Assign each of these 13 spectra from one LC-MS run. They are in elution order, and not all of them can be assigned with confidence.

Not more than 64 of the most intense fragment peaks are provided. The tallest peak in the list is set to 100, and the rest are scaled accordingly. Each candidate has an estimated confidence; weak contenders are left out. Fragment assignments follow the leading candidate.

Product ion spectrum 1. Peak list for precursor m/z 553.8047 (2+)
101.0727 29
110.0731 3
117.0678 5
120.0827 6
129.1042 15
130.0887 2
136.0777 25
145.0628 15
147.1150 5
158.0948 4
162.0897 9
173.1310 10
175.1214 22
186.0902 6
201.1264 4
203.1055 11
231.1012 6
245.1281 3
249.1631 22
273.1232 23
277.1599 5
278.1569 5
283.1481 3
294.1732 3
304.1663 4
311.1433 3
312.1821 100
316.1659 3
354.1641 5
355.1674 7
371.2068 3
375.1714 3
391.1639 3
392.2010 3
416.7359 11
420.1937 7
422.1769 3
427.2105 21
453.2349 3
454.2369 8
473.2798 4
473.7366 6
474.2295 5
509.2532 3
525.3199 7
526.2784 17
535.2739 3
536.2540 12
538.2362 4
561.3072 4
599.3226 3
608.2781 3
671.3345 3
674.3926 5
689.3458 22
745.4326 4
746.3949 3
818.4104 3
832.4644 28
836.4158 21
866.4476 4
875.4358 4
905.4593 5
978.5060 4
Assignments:
147.12 → y(1)
278.16 → y(2)
608.28 → y(6)
978.51 → y(10)
130.09 → y(1)-NH3
375.17 → y(3)-H2O
Interpretation: KSALVSAGDMK
Certainty: strong, 90%
Mods: none; Molecular formula: C46H83N13O16S; Calculated monoisotopic mass: 1105.5801 Da; Matched intensity: 4%; Order not shown by the fragments: S2-V5, S6-D9

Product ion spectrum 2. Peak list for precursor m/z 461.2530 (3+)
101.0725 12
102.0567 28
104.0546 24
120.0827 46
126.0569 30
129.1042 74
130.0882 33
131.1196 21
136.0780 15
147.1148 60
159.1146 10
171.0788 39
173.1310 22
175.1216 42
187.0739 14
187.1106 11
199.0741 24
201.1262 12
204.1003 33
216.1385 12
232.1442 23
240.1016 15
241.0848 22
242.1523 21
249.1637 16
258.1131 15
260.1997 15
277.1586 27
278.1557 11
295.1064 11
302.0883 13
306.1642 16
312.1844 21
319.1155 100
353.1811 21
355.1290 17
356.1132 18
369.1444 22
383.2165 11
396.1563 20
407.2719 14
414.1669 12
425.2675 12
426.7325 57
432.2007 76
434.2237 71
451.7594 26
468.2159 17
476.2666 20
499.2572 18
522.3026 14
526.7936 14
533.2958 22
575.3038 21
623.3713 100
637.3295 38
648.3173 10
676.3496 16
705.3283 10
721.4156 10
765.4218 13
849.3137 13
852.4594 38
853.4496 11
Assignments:
175.12 → y(1)
425.27 → y(3)
623.37 → y(5)
312.18 → y(5)(2+)
242.15 → b(2)
499.26 → b(4)
353.18 → b(3)-H2O
101.07 → immonium Q
102.06 → immonium E
104.05 → immonium M
Interpretation: IQEQLM(ox)PTIHR
Certainty: strong, 95%
Mods: oxidation on M6; Molecular formula: C59H100N18O18S; Calculated monoisotopic mass: 1380.7184 Da; Matched intensity: 18%; Order not shown by the fragments: I1-Q2, E3-Q4, L5-M6, P7-T8, I9-H10

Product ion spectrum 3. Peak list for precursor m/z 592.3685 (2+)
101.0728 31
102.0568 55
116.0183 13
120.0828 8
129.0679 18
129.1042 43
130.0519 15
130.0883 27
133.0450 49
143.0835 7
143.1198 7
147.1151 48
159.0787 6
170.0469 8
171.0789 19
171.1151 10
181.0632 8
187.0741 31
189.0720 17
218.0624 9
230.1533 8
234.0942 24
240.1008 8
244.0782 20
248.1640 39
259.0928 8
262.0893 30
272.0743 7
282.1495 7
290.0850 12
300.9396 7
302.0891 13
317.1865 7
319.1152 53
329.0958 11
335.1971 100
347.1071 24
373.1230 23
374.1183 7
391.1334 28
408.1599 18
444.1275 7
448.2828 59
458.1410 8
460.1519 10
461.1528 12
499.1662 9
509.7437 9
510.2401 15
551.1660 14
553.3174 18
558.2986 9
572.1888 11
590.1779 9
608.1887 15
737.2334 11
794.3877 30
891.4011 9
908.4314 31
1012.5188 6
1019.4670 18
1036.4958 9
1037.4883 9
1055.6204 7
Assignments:
147.12 → y(1)
558.30 → y(5)
1055.62 → y(10)
130.09 → y(1)-NH3
Interpretation: KGLLLTPQGEK
Certainty: strong, 90%
Mods: none; Molecular formula: C53H94N14O16; Calculated monoisotopic mass: 1182.6972 Da; Matched intensity: 7%; Order not shown by the fragments: G2-T6, P7-E10

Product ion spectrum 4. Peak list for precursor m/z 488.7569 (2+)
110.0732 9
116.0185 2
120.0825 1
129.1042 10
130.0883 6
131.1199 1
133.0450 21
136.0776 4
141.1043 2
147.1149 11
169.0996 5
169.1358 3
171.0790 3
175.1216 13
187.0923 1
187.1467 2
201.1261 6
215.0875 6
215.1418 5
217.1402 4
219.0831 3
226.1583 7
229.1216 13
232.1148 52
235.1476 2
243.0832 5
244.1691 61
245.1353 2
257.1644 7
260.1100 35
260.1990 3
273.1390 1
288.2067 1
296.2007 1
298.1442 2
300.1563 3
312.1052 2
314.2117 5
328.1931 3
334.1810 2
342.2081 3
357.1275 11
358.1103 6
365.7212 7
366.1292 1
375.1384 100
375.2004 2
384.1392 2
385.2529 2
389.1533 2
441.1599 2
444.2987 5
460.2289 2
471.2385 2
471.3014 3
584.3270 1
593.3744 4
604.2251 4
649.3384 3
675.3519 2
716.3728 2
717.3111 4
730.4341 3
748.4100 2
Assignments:
147.11 → y(1)
260.20 → y(2)
593.37 → y(5)
730.43 → y(6)
365.72 → y(6)(2+)
384.14 → b(3)
441.16 → b(4)
604.23 → b(5)
717.31 → b(6)
129.10 → y(1)-H2O
130.09 → y(1)-NH3
366.13 → b(3)-H2O
219.08 → a(2)
110.07 → immonium H
136.08 → immonium Y
Interpretation: DMHGYLLK
Certainty: strong, 90%
Mods: none; Molecular formula: C44H69N11O12S; Calculated monoisotopic mass: 975.4848 Da; Matched intensity: 14%; Order not shown by the fragments: D1-M2

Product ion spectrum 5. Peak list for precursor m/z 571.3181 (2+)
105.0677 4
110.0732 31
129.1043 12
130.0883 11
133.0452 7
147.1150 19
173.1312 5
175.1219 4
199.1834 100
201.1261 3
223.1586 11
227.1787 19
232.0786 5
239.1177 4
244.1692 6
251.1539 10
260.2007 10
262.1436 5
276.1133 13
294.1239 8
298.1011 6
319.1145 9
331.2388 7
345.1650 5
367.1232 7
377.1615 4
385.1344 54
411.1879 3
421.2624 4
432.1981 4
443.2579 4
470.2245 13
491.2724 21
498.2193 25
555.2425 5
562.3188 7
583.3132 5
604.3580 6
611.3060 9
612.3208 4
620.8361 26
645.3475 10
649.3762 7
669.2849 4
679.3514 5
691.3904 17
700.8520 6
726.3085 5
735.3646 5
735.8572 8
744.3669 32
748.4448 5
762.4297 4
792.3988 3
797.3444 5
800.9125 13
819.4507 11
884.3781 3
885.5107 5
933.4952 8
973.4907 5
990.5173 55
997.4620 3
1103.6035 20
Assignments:
175.12 → y(1)
421.26 → y(3)
649.38 → y(5)
748.44 → y(6)
885.51 → y(7)
443.26 → y(7)(2+)
239.12 → b(2)-H2O
377.16 → b(3)-NH3
562.32 → precursor-H2O(2+)
110.07 → immonium H
Interpretation: QQHVIDVFR
Certainty: strong, 90%
Mods: none; Molecular formula: C51H80N16O14; Calculated monoisotopic mass: 1140.6040 Da; Matched intensity: 10%; Order not shown by the fragments: I5-D6, V7-F8
Apparently also in the isolation window: IISC(cam)HIGNGASIC(cam)AIK/3 at m/z 571.97, with y(1) 147.12, b(2) 227.18, y(2) 260.20, y(3) 331.24, y(4) 491.27, y(5) 604.36, b(5) 611.31, y(6) 691.39, y(7) 762.43, y(8) 819.45, y(9) 933.50, y(10) 990.52, y(11) 1103.60

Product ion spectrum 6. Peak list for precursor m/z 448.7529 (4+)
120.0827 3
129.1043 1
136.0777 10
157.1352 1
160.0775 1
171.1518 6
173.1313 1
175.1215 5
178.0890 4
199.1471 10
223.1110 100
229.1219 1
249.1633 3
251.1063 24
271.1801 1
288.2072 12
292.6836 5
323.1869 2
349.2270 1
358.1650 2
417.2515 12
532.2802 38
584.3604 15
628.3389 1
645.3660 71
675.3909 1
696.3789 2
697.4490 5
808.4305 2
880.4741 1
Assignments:
175.12 → y(1)
880.47 → y(7)
675.39 → y(11)(2+)
628.34 → y(5)-H2O
Interpretation: EEALELVKPHLTEQR
Certainty: weak, 60%

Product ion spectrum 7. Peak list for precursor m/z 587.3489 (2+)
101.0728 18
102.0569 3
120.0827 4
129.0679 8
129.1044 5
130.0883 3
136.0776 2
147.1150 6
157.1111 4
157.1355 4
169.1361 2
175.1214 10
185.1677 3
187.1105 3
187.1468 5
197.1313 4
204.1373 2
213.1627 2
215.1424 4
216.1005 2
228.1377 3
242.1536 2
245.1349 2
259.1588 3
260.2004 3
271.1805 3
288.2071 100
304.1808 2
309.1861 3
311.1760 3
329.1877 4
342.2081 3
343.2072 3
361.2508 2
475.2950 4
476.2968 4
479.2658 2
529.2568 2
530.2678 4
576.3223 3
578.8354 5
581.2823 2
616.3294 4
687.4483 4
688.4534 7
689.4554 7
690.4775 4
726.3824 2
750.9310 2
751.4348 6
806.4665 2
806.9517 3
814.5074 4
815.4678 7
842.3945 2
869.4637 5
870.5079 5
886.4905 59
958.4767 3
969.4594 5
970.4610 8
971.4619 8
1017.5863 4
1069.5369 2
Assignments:
175.12 → y(1)
288.21 → y(2)
870.51 → y(8)
1017.59 → y(9)
304.18 → b(2)
886.49 → b(8)
157.11 → y(1)-H2O
271.18 → y(2)-NH3
869.46 → b(8)-NH3
578.84 → precursor-NH3(2+)
342.21 → int(IDI)
120.08 → immonium F
Interpretation: RFPIGSIDIR
Certainty: strong, 90%
Mods: none; Molecular formula: C53H88N16O14; Calculated monoisotopic mass: 1172.6666 Da; Matched intensity: 50%; Order not shown by the fragments: P3-D8

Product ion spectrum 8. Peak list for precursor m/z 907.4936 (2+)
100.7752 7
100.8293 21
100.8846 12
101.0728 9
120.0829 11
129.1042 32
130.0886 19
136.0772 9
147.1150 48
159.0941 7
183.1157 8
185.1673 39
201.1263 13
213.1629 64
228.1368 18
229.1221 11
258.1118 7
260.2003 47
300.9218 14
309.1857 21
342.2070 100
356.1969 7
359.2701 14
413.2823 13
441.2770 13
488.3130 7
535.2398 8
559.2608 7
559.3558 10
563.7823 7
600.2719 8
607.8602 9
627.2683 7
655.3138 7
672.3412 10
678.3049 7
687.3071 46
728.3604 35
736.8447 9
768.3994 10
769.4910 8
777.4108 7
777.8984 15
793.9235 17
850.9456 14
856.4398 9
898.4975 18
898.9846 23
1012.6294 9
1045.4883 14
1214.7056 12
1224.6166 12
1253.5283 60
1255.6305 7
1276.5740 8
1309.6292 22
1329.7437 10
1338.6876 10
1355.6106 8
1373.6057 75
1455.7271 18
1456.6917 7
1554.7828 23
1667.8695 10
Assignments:
147.12 → y(1)
260.20 → y(2)
359.27 → y(3)
488.31 → y(4)
559.36 → y(5)
769.49 → y(7)
1012.63 → y(9)
1214.71 → y(11)
607.86 → y(11)(2+)
1329.74 → y(12)
793.92 → y(14)(2+)
850.95 → y(15)(2+)
228.14 → b(2)
356.20 → b(3)
600.27 → b(5)
1045.49 → b(9)
1255.63 → b(11)
1455.73 → b(13)
728.36 → b(13)(2+)
1554.78 → b(14)
777.90 → b(14)(2+)
1667.87 → b(15)
129.10 → y(1)-H2O
130.09 → y(1)-NH3
1309.63 → b(12)-NH3
655.31 → b(12)-NH3(2+)
898.50 → precursor-H2O(2+)
898.98 → precursor-NH3(2+)
342.21 → int(EVL)
101.07 → immonium Q
Interpretation: INQEDAMSRPIAEVLK
Certainty: very strong, 99%
Mods: none; Molecular formula: C77H132N22O26S; Calculated monoisotopic mass: 1812.9404 Da; Matched intensity: 51%; Order not shown by the fragments: A6-M7, S8-R9, P10-I11

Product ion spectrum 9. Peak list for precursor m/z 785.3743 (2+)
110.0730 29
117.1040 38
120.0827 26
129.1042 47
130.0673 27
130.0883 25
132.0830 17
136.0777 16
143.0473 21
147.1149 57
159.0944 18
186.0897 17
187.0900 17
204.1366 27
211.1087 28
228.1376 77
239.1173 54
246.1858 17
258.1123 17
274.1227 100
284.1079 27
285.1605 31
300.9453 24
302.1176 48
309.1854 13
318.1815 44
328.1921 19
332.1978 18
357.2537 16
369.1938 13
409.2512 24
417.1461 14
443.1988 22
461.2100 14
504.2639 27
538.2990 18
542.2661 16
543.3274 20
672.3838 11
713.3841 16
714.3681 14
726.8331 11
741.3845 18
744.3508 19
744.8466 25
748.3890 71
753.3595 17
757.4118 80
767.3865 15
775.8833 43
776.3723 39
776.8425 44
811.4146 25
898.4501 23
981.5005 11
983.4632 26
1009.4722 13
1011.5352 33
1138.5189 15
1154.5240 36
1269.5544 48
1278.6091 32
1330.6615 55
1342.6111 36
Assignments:
147.11 → y(1)
204.14 → y(2)
318.18 → y(3)
504.26 → y(4)
748.39 → y(6)
1009.47 → y(8)
1138.52 → y(9)
1342.61 → y(11)
228.14 → b(2)
285.16 → b(3)
129.10 → y(1)-H2O
130.09 → y(1)-NH3
1278.61 → y(11)-CH4SO
726.83 → y(12)-H2O(2+)
211.11 → b(2)-NH3
776.37 → precursor-H2O(2+)
120.08 → immonium F
159.09 → immonium W
Interpretation: VQGFENM(ox)PFWNGK
Certainty: very strong, 99%
Mods: oxidation on M7; Molecular formula: C72H100N18O20S; Calculated monoisotopic mass: 1568.7082 Da; Matched intensity: 33%; Order not shown by the fragments: V1-Q2, N6-M7, P8-F9
Apparently also in the isolation window: DWDGNGDSWEYVK/2 at m/z 785.84, with y(2) 246.19, b(2) 302.12, y(3) 409.25, b(3) 417.15, y(4) 538.30, y(6) 811.41, y(8) 983.46, y(10) 1154.52, y(11) 1269.55

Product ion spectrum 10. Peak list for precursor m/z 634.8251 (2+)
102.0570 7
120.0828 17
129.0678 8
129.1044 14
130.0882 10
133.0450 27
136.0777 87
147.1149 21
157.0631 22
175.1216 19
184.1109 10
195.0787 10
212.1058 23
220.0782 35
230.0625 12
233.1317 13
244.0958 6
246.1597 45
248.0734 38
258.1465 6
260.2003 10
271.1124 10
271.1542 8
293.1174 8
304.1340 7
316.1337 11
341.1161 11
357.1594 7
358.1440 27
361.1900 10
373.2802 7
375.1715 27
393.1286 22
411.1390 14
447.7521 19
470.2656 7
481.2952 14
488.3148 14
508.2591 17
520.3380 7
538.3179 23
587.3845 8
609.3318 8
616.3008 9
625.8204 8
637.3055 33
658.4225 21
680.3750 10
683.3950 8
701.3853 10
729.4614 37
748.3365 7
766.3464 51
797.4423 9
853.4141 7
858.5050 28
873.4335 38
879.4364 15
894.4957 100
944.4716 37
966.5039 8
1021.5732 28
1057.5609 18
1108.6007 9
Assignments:
147.11 → y(1)
260.20 → y(2)
488.31 → y(4)
587.38 → y(5)
658.42 → y(6)
729.46 → y(7)
858.51 → y(8)
1021.57 → y(9)
1108.60 → y(10)
248.07 → b(2)
411.14 → b(3)
129.10 → y(1)-H2O
130.09 → y(1)-NH3
230.06 → b(2)-H2O
393.13 → b(3)-H2O
133.05 → a(1)
220.08 → a(2)
625.82 → precursor-H2O(2+)
102.06 → immonium E
136.08 → immonium Y
Interpretation: C(cam)SYEAAVDLIK
Certainty: very strong, 99%
Mods: carbamidomethylation on C1; Molecular formula: C55H89N13O19S; Calculated monoisotopic mass: 1267.6118 Da; Matched intensity: 37%; Order not shown by the fragments: D8-L9
Apparently also in the isolation window: NPYPNYFVVR/2 at m/z 634.83, with y(1) 175.12, b(2) 212.11, b(3) 375.17, y(5) 683.40, y(6) 797.44, y(7) 894.50, y(8) 1057.56

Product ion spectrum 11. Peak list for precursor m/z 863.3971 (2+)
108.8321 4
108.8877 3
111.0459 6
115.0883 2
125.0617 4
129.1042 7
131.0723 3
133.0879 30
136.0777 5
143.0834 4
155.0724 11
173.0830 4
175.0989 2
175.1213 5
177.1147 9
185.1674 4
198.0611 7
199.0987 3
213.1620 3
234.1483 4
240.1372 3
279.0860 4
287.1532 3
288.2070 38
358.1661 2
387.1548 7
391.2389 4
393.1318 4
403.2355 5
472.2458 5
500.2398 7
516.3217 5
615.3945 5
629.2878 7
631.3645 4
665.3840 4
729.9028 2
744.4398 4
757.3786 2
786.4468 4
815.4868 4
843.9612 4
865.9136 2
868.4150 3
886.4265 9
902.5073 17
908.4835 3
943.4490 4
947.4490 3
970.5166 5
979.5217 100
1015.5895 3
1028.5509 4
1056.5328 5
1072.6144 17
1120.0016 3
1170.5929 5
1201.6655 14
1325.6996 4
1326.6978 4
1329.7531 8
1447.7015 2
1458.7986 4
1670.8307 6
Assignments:
234.15 → y(2)
1170.59 → y(10)
1447.70 → y(12)
279.09 → b(2)
393.13 → b(3)
129.10 → y(1)-H2O
136.08 → immonium Y
Interpretation: M(ox)MNYGFNNYDLISK
Certainty: weak, 55%
Runners-up: MM(ox)NYGFNNYDLISK [very weak, 35%]
Same sequence; the site is what is uncertain.

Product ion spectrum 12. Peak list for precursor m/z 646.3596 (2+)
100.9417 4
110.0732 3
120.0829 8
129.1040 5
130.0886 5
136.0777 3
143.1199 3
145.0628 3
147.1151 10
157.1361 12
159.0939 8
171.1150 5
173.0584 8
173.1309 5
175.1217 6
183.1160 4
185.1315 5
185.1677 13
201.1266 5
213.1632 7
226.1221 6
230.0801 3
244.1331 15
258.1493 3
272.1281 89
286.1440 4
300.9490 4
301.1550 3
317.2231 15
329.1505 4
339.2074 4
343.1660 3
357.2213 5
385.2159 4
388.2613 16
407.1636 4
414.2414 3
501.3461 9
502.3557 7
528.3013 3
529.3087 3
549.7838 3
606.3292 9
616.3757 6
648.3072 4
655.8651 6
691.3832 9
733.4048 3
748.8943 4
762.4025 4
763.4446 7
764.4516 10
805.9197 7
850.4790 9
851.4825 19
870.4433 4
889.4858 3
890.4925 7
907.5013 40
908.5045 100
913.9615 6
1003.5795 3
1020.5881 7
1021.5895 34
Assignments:
147.12 → y(1)
317.22 → y(3)
388.26 → y(4)
501.35 → y(5)
616.38 → y(6)
763.44 → y(7)
850.48 → y(8)
907.50 → y(9)
1020.59 → y(10)
173.06 → b(2)
272.13 → b(3)
385.22 → b(4)
129.10 → y(1)-H2O
130.09 → y(1)-NH3
889.49 → y(9)-H2O
145.06 → a(2)
244.13 → a(3)
357.22 → a(4)
258.15 → int(LGS)
407.16 → int(GSFD)
120.08 → immonium F
Interpretation: GDVLGSFDIAGIK
Certainty: very strong, 99%
Mods: none; Molecular formula: C58H94N14O19; Calculated monoisotopic mass: 1290.6820 Da; Matched intensity: 43%; Order not shown by the fragments: G1-D2, G11-I12

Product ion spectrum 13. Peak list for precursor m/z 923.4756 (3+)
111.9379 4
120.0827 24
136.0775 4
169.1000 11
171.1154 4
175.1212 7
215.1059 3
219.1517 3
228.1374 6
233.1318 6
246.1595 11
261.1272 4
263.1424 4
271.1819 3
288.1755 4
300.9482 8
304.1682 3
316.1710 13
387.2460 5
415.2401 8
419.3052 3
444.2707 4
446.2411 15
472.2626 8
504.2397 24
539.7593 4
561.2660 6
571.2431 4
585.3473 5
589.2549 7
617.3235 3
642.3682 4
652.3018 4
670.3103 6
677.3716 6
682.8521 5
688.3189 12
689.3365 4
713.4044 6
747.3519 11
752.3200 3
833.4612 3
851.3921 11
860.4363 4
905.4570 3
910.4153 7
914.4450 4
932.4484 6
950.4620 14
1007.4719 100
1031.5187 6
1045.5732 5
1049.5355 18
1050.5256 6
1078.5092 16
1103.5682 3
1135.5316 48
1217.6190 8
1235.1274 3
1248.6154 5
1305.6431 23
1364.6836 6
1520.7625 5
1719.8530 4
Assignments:
175.12 → y(1)
246.16 → y(2)
446.24 → y(4)
561.27 → y(5)
747.35 → y(6)
910.42 → y(7)
1007.47 → y(8)
504.24 → y(8)(2+)
1078.51 → y(9)
539.76 → y(9)(2+)
1135.53 → y(10)
1248.62 → y(11)
1305.64 → y(12)
1719.85 → y(16)
860.44 → y(16)(2+)
215.11 → b(2)
589.25 → b(6)
688.32 → b(7)
851.39 → b(8)
950.46 → b(9)
1049.54 → b(10)
1217.62 → b(12)
1364.68 → b(13)
571.24 → b(6)-H2O
670.31 → b(7)-H2O
932.45 → b(9)-H2O
1031.52 → b(10)-H2O
169.10 → int(PA)
171.12 → int(GL)
228.14 → int(GLG)
233.13 → int(PY-CO)
261.13 → int(PY)
263.14 → int(VY)
304.17 → int(FVG)
316.17 → int(PAF)
415.24 → int(VPAF)
472.26 → int(PAFVG)
585.35 → int(PAFVGL)
120.08 → immonium F
136.08 → immonium Y
Interpretation: VDSTEGVYVVPAFVGLGAPYWDAEAR
Certainty: strong, 90%
Mods: none; Molecular formula: C128H186N30O39; Calculated monoisotopic mass: 2767.3493 Da; Matched intensity: 83%; Order not shown by the fragments: V1-D2, S3-G6, P11-A12, A23-E24

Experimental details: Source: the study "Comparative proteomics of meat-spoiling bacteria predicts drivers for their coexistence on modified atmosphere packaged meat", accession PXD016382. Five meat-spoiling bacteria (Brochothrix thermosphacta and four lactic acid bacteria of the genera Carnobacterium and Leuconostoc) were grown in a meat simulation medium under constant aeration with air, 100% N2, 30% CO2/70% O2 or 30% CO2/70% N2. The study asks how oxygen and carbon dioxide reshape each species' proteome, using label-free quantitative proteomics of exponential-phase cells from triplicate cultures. Sample details: material: bacterial cells; medium: meat simulation medium; time: exponential growth phase. The sample was digested using trypsin. These are HCD spectra acquired on Q Exactive HF-X.